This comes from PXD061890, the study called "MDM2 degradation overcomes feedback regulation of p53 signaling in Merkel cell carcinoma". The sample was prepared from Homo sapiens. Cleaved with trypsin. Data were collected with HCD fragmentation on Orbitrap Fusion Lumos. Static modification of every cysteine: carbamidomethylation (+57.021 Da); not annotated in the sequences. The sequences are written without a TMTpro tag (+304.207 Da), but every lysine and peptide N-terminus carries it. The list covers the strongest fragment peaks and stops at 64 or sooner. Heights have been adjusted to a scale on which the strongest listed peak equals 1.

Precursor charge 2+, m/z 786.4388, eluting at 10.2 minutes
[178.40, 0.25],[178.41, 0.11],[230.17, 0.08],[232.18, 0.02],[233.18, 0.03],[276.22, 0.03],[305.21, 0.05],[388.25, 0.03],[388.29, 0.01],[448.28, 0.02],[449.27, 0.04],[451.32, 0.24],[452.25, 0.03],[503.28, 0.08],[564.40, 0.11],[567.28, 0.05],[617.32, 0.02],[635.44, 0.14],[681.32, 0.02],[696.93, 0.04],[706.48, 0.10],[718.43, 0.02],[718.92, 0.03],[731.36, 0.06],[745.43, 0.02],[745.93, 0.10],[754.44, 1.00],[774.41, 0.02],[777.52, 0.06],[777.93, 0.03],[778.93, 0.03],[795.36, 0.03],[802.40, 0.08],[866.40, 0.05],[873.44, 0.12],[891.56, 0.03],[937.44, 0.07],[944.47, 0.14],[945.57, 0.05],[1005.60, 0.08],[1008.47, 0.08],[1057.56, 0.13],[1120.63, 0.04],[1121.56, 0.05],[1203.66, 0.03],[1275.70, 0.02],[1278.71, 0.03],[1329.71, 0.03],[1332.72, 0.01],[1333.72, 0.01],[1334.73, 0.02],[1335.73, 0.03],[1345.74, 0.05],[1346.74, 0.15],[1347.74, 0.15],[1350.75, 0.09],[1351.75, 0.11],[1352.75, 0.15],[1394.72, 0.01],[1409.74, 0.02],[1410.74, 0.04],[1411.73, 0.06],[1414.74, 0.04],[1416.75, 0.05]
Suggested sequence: M[Oxidation]DNNAAAIK 0.99
Modifications: oxidation on M1
Chemical formula: C54[13C]14H116N14[15N]4O21S
Calculated monoisotopic mass: 1570.8634 Da
Backbone bonds with an ion: 8 of 8
Organism: Homo sapiens
Precursor neutral mass: 1570.863 Da
Order not fixed by the main ion series: none
Marked peaks: [(305.21, "whole tag"), (451.32, "y1"), (452.25, "b1"), (503.28, "b2-CH4SO"), (564.40, "y2"), (567.28, "b2"), (617.32, "b3-CH4SO"), (635.44, "y3"), (681.32, "b3"), (706.48, "y4"), (731.36, "b4-CH4SO"), (754.44, "parent-CH4SO^2+"), (777.52, "y5"), (777.93, "parent-NH3^2+"), (795.36, "b4"), (802.40, "b5-CH4SO"), (866.40, "b5"), (873.44, "b6-CH4SO"), (891.56, "y6"), (937.44, "b6"), (944.47, "b7-CH4SO"), (1005.60, "y7"), (1008.47, "b7"), (1057.56, "b8-CH4SO"), (1120.63, "y8"), (1121.56, "b8")]